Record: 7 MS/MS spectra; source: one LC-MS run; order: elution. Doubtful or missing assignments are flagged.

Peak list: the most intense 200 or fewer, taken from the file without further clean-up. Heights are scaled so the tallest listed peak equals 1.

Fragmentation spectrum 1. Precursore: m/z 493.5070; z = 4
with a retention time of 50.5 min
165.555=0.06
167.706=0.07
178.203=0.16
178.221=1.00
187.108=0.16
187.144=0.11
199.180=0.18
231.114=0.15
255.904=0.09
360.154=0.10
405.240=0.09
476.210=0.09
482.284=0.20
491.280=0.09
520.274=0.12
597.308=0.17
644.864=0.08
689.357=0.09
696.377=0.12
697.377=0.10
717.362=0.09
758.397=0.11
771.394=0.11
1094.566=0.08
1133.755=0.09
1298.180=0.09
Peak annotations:
mz,ion
482.284,y4
597.308,y5
696.377,y6
405.240,y7++
491.280,y9++
360.154,b3-H2O
697.377,y6 isotope
Proposed sequence: EFTQQNK(gg)ATLVDHGIR
Confidence: highly likely
Mods: a diglycine remnant of ubiquitin on K7
Molecular formula: C84H135N27O28
Error: +1.0 ppm

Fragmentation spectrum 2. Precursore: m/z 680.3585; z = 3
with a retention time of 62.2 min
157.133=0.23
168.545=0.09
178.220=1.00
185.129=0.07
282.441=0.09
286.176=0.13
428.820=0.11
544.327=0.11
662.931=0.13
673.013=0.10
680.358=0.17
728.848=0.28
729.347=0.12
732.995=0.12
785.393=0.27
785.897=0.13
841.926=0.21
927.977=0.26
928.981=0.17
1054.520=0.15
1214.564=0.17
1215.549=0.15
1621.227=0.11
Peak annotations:
mz,ion
1054.520,y10
1214.564,y11
728.848,y12++
785.393,y13++
841.926,y14++
927.977,y16++
185.129,b2
286.176,b3
157.133,a2
680.358,precursor+++
729.347,y12++ isotope
785.897,y13++ isotope
Proposed sequence: ALTALLK(gg)C(cam)GAEDHVEAVK
Confidence: highly likely
Mods: a diglycine remnant of ubiquitin on K7 and carbamidomethylation on C8
Molecular formula: C87H147N25O29S
Error: +1.0 ppm

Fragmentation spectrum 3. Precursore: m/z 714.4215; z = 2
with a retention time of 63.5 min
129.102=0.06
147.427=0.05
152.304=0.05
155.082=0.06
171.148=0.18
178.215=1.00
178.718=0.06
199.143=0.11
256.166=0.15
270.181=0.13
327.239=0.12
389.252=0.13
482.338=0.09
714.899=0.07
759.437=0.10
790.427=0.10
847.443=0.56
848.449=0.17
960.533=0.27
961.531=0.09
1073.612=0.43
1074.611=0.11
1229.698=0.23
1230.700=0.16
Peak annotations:
mz,ion
389.252,y2
790.427,y5
847.443,y6
960.533,y7
1073.612,y8
1229.698,y10
199.143,b2
256.166,b3
129.102,y1-H2O
171.148,a2
270.181,GVL internal
848.449,y6 isotope
961.531,y7 isotope
1074.611,y8 isotope
1230.700,y10 isotope
Proposed sequence: VVGVLLGSWQK(gg)K
Confidence: almost certain
Mods: a diglycine remnant of ubiquitin on K11
Molecular formula: C66H110N18O17
Error: -0.8 ppm

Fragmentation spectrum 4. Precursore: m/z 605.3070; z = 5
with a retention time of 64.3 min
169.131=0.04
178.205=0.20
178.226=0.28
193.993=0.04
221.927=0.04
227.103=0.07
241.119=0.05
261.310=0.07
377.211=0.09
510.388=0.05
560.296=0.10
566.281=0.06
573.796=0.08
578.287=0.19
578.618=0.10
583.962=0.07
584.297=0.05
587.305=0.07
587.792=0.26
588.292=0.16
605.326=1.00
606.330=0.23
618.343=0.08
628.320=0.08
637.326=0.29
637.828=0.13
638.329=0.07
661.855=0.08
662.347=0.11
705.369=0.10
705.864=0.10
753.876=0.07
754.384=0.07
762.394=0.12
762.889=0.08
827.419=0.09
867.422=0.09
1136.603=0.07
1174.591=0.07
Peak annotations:
mz,ion
1136.603,y9
618.343,y10++
661.855,y11++
705.369,y12++
762.394,y13++
583.962,y15+++
827.419,b6
1174.591,b9
587.792,b9++
637.326,b10++
587.305,y5-H2O
560.296,y9-NH3++
753.876,y13-NH3++
628.320,b10-H2O++
227.103,PE internal
584.297,y15+++ isotope
588.292,b9++ isotope
637.828,b10++ isotope
638.329,b10++ 2nd isotope
754.384,y13-NH3++ isotope
762.889,y13++ isotope
Proposed sequence: TPKEK(gg)EEFAVPENSSVQQFKEEISK
Confidence: about even
Next best: TPK(gg)EKEEFAVPENSSVQQFKEEISK [less likely]
The site of the modification is ambiguous.

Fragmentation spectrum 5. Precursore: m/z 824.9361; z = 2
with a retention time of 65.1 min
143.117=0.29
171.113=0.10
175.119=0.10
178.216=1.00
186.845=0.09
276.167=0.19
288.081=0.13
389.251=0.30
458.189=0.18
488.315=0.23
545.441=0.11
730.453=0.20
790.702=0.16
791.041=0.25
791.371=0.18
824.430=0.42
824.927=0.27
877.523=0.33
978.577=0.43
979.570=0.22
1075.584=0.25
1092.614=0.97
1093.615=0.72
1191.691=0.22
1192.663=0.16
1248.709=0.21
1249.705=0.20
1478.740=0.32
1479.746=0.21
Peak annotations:
mz,ion
175.119,y1
276.167,y2
389.251,y3
488.315,y4
730.453,y5
877.523,y6
978.577,y7
1092.614,y8
1191.691,y9
1248.709,y10
1478.740,y12
171.113,b2
458.189,b5
1075.584,y8-NH3
143.117,a2
288.081,DDG internal
1093.615,y8 isotope
1249.705,y10 isotope
1479.746,y12 isotope
Proposed sequence: AVDDGVNTFK(gg)VLTR
Confidence: almost certain
Mods: a diglycine remnant of ubiquitin on K10
Molecular formula: C71H117N21O24
Error: -0.2 ppm

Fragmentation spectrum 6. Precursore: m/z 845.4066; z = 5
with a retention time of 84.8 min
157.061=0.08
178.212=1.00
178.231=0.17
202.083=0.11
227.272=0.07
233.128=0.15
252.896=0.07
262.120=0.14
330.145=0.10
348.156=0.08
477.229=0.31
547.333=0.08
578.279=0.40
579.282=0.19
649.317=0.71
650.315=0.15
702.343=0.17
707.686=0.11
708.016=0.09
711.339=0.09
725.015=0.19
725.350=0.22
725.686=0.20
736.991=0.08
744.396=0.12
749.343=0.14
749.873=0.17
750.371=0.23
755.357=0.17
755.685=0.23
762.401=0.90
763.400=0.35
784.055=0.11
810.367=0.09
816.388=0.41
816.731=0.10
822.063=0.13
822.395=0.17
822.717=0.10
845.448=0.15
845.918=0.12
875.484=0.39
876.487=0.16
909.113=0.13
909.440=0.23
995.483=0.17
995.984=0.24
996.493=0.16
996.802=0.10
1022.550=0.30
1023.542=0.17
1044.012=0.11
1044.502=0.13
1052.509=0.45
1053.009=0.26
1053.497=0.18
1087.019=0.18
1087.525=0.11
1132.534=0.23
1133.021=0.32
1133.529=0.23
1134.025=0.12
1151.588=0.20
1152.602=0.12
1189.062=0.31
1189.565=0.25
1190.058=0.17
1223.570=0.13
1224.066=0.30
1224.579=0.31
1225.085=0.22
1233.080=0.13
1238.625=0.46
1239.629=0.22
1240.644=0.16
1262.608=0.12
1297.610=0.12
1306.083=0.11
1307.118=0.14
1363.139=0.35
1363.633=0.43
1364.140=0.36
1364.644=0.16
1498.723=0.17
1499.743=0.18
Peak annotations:
mz,ion
477.229,y5
578.279,y6
649.317,y7
762.401,y8
875.484,y9
1022.550,y10
1151.588,y11
1238.625,y12
1498.723,y14
749.873,y14++
202.083,b2
995.483,b18++
1052.509,b19++
1132.534,b20++
755.357,b20+++
1189.062,b21++
822.063,b22+++
1363.139,b24++
1297.610,b35+++
744.396,y8-H2O
1223.570,b22-H2O++
1224.066,b22-NH3++
262.120,FN internal
330.145,PYS-H2O internal
348.156,PYS internal
579.282,y6 isotope
650.315,y7 isotope
750.371,y14++ isotope
755.685,b20+++ isotope
763.400,y8 isotope
822.395,b22+++ isotope
876.487,y9 isotope
995.984,b18++ isotope
996.493,b18++ 2nd isotope
1053.009,b19++ isotope
1189.565,b21++ isotope
1190.058,b21++ 2nd isotope
1239.629,y12 isotope
1363.633,b24++ isotope
1364.140,b24++ 2nd isotope
1364.644,b24++ 3rd isotope
Proposed sequence: SNTTSK(gg)PSHLVDAHTAEVNC(cam)LSFNPYSEFILATGSADK
Confidence: highly likely
Mods: a diglycine remnant of ubiquitin on K6 and carbamidomethylation on C20
Molecular formula: C182H280N50O64S
Error: +1.3 ppm

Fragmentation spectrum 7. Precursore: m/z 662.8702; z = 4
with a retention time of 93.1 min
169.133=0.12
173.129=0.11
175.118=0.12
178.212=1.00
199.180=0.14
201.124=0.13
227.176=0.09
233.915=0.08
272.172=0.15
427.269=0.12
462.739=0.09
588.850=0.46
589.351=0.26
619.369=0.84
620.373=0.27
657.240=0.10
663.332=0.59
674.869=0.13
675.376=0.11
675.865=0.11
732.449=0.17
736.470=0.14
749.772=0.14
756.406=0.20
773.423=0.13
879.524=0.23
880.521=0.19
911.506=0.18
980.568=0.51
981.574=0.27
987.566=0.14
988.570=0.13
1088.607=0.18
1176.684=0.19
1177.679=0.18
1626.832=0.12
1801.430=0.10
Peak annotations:
mz,ion
175.118,y1
272.172,y2
619.369,y5
732.449,y6
879.524,y7
980.568,y8
1176.684,y10
588.850,y10++
674.869,y12++
756.406,y13++
749.772,y19+++
201.124,b2
911.506,b8
173.129,a2
199.180,II-CO internal
227.176,II internal
427.269,AK(gg)I internal
736.470,PVAK(gg)II internal
589.351,y10++ isotope
620.373,y5 isotope
675.376,y12++ isotope
880.521,y7 isotope
981.574,y8 isotope
1177.679,y10 isotope
Proposed sequence: ISSNPVAK(gg)IIYGDPVTFLPHLPR
Confidence: almost certain
Mods: a diglycine remnant of ubiquitin on K8
Molecular formula: C123H194N32O33
Error: +1.2 ppm

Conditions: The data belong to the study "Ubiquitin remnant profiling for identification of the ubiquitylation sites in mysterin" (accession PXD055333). The analysed material came from Homo sapiens. Recorded for this sample: strain: HEK293T; material: cells; genotype: mysterin ATPase mutant (K2426A/K2775A) overexpression; extract: K-ε-GG ubiquitin remnant peptide enrichment. Cleaved with trypsin. For these measurements the instrument was Orbitrap Fusion Lumos and fragmentation was done by HCD.